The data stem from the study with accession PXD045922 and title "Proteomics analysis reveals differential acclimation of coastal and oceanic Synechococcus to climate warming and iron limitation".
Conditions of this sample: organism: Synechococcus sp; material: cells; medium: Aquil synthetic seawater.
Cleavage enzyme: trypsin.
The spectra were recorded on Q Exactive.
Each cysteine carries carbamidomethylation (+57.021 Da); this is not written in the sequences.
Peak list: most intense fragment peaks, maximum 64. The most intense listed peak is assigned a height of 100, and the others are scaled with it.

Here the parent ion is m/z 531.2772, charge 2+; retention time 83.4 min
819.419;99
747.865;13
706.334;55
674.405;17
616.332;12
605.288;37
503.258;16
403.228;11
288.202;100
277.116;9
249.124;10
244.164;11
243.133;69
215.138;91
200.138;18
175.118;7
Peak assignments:
175.118,y(1) +R
288.202,y(2) +L
403.228,y(3) +D
605.288,y(5) +SD
706.334,y(6) +T
819.419,y(7) +L
243.133,b(2) +LE
215.138,a(2)
Likeliest peptide: LELTSDDLR, probability 0.99
PTMs: none; Monoisotopic mass: 1060.5401 Da; Bond coverage: 6 of 8; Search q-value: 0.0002; Measured neutral mass: 1060.540 Da